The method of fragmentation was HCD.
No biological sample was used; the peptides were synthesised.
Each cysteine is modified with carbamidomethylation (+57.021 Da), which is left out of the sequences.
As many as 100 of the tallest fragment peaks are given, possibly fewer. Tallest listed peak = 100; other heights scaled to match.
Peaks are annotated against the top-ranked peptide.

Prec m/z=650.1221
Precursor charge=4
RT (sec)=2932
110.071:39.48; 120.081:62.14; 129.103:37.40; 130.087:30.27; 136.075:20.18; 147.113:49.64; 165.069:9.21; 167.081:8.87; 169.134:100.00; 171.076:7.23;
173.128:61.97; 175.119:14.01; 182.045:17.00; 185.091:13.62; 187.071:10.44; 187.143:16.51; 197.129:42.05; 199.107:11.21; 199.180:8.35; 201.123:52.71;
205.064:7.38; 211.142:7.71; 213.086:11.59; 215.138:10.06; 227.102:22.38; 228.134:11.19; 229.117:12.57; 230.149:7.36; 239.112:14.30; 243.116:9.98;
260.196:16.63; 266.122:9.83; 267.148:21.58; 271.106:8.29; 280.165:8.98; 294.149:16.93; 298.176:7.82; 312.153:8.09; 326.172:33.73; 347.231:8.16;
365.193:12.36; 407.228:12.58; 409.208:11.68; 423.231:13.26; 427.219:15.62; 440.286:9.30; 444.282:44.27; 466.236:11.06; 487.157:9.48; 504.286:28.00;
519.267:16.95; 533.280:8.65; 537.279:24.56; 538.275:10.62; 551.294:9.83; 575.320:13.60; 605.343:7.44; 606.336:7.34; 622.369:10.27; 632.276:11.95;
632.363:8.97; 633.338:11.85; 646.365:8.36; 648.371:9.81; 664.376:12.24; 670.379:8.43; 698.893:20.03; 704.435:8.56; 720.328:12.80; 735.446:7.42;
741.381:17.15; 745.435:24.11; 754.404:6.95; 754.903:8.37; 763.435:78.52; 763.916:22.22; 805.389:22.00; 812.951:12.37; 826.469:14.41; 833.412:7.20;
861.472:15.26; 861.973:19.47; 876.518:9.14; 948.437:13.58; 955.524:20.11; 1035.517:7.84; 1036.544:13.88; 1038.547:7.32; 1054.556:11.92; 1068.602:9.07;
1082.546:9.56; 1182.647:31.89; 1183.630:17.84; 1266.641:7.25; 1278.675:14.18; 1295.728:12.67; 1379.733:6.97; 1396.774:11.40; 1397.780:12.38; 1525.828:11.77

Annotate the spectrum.
- 147.113: y1
- 260.196: y2
- 347.231: y3
- 444.282: y4
- 670.379: y6
- 826.469: y7
- 955.524: y8
- 1068.602: y9
- 1182.647: y10
- 1295.728: y11
- 648.371: y11²⁺
- 1396.774: y12
- 698.893: y12²⁺
- 1525.828: y13
- 812.951: y14²⁺
- 861.472: y15²⁺
- 228.134: b2
- 365.193: b3
- 466.236: b4
- 537.279: b5
- 763.435: b7
- 876.518: b8
- 129.103: y1-H2O
- 130.087: y1-NH3
- 1379.733: y12-NH3
- 754.404: y13-H2O²⁺
- 754.903: y13-NH3²⁺
- 519.267: b5-H2O
- 632.363: b6-H2O
- 633.338: b6-NH3
- 745.435: b7-H2O
- 735.446: a7
- 280.165: int. PSL-H2O
- 298.176: int. PSL
- 326.172: int. PVE
- 427.219: int. PVET
- 110.071: imm(H)
- 861.973: y15²⁺ isotope
- 1397.780: y12 isotope

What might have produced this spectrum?
VQHTALLLPVETLNIERPEPSLK, secure

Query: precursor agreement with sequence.
The mass error is +0.2 ppm, as the calculated m/z is 650.1220.